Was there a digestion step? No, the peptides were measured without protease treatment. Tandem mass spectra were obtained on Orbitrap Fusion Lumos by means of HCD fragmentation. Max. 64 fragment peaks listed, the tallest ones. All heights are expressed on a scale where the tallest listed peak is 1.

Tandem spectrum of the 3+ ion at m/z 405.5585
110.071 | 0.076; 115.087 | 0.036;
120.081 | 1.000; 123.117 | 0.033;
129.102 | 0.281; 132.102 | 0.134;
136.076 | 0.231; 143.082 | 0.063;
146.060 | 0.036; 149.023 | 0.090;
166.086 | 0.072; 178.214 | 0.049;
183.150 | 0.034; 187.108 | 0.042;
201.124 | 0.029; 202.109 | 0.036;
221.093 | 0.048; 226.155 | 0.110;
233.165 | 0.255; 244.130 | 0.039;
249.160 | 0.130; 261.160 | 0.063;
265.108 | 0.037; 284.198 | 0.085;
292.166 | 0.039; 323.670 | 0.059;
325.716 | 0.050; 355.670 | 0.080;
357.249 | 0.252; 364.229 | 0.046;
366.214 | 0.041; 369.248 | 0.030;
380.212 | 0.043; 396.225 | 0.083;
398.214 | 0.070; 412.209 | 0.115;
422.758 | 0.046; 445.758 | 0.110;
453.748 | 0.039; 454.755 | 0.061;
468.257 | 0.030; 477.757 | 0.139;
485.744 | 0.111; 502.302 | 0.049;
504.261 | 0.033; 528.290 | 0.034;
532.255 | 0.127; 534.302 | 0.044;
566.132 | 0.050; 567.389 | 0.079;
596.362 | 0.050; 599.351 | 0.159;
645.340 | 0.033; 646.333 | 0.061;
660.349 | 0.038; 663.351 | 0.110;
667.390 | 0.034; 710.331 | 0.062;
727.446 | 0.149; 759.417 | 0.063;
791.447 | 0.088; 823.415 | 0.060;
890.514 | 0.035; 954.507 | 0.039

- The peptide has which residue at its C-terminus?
  Leucine or isoleucine, i.e. L/I.

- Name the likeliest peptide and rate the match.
  FLYKM[Oxidation]RDIL - 99%

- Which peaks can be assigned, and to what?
  132.102 -> y1 | 663.351 -> y5 | 791.447 -> y6 | 396.225 -> y6^2+ | 954.507 -> y7 | 477.757 -> y7^2+ | 534.302 -> y8^2+ | 261.160 -> b2 | 485.744 -> b7^2+ | 599.351 -> y5-64 | 645.340 -> y5-18 | 323.670 -> y5-17^2+ | 727.446 -> y6-64 | 364.229 -> y6-64^2+ | 890.514 -> y7-64 | 445.758 -> y7-64^2+ | 502.302 -> y8-64^2+ | 233.165 -> a2 | 292.166 -> YK internal | 532.255 -> M[Oxidation]RDI internal | 120.081 -> imm F | 136.076 -> imm Y

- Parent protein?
  Carbamoyl-phosphate synthase [ammonia], mitochondrial (CPS1, P31327), residues 877 to 885.

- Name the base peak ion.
  At m/z 120.081 the ion is imm F, which denotes the immonium ion of phenylalanine.

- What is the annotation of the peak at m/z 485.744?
  mz=485.744; ion=b7^2+; description=the first 7 residues (FLYKMRD), charge 2+

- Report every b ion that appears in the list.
  b2 and b7.